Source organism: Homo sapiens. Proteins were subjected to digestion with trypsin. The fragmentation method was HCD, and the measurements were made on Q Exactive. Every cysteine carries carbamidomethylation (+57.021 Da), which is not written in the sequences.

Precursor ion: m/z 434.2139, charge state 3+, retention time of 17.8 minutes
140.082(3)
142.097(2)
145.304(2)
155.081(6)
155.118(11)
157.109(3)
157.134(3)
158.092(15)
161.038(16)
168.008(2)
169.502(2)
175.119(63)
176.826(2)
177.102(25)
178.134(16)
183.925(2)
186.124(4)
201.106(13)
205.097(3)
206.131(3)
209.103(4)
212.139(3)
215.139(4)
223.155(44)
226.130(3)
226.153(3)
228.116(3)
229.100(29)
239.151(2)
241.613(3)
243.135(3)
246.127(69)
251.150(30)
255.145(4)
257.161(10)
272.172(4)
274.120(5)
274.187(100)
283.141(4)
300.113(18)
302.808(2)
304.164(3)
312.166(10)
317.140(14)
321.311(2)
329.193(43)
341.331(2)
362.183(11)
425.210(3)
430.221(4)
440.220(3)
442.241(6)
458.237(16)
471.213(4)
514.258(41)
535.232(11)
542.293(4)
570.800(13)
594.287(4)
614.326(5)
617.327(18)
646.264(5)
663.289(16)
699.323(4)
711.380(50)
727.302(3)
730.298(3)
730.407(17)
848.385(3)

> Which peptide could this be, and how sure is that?
CLCRPGVEGPR, very high, 99%

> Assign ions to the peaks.
175.119 y1+, 272.172 y2+, 329.193 y3+, 458.237 y4+, 614.326 y6+, 711.380 y7+, 514.258 y9++, 570.800 y10++, 274.120 b2+, 157.109 y1-H2O+, 158.092 y1-NH3+, 255.145 y2-NH3+, 312.166 y3-NH3+, 440.220 y4-H2O+, 727.302 b6-NH3+, 246.127 a2+, 430.221 int(LCR), 471.213 int(CRPG)

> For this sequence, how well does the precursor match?
By calculation the m/z is 434.2131, which means an error of +1.7 ppm.